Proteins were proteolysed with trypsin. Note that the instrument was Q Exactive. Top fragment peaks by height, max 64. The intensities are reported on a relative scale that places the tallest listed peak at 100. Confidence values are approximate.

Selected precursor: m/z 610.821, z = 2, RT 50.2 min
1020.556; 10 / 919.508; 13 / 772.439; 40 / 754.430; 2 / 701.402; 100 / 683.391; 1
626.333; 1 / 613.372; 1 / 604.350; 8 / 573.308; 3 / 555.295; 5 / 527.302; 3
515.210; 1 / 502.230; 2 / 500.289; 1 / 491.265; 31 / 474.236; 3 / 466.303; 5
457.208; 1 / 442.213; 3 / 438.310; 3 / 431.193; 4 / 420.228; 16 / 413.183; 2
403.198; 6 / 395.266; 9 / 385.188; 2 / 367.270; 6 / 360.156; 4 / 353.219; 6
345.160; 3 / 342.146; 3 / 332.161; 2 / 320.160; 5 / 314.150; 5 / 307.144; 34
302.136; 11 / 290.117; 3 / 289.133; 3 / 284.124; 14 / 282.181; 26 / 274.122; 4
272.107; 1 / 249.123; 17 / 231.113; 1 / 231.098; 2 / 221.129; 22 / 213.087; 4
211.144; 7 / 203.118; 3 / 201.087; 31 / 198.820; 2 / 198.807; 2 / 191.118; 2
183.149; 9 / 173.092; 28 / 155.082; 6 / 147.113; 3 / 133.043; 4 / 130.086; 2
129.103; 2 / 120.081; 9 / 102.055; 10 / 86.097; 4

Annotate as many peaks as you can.
147.113: y1, 307.144: y2, 420.228: y3, 491.265: y4, 604.350: y5, 701.402: y6, 772.439: y7, 919.508: y8, 1020.556: y9, 201.087: b2, 302.136: b3, 129.103: y1-H2O, 130.086: y1-NH3, 289.133: y2-H2O, 290.117: y2-NH3, 403.198: y3-NH3, 474.236: y4-NH3, 284.124: b3-H2O, 431.193: b4-H2O, 502.230: b5-H2O, 173.092: a2, 183.149: PI-CO internal, 211.144: PI internal, 213.087: ET-H2O internal, 221.129: TF-CO internal, 231.098: ET internal, 231.113: TF-H2O internal, 249.123: TF internal, 274.122: LC(cam) internal, 282.181: API internal, 320.160: TFA internal, 345.160: ALC(cam) internal, 353.219: APIA internal, 395.266: PIAL internal, 555.295: PIALC(cam) internal, 86.097: Imm-L/I, 102.055: Imm-E, 120.081: Imm-F, 133.043: Imm-C(cam)

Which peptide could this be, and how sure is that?
1) AETFAPIALC(cam)K	0.99

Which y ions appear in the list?
y1, y2, y3, y4, y5, y6, y7, y8 and y9.

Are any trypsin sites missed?
No missed sites.